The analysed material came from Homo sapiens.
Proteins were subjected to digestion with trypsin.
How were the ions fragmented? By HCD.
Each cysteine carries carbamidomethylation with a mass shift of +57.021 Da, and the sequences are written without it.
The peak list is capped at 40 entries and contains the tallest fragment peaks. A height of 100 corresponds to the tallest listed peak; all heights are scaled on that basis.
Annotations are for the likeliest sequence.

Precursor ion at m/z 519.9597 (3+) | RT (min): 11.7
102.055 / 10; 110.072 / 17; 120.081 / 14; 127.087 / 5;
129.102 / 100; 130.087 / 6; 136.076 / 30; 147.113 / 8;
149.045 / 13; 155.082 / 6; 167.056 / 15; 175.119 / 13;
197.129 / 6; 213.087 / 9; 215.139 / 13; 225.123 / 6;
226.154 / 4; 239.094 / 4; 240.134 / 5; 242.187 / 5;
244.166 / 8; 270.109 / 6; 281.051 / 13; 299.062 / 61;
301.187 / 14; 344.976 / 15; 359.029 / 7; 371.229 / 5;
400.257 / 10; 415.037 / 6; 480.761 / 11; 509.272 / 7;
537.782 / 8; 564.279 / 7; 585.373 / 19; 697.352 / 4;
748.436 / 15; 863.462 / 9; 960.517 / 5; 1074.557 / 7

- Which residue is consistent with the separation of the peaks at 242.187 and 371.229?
  The match is glutamate (E): gap 129.042, residue mass 129.043.

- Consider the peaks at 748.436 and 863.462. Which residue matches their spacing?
  The distance between the peaks is 115.026, which fits the residue mass of aspartate (D), 115.027.

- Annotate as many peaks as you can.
  immonium E 102.055; y1-H2O 129.102; y1-NH3 130.087; immonium Y 136.076; y1 147.113; y2-H2O 226.154; b2 242.187; y2 244.166; int. GPD 270.109; y3 301.187; b3 371.229; y4 400.257; y9^2+ 480.761; y10^2+ 509.272; y11^2+ 537.782; y6 585.373; y7 748.436; y8 863.462; y9 960.517; y11 1074.557

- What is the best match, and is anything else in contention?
  IKELGGPDYGKVGPK (prob. 0.99)

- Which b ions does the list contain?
  b2 and b3.

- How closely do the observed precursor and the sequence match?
  Theoretical m/z 519.9594; mass error +0.7 ppm.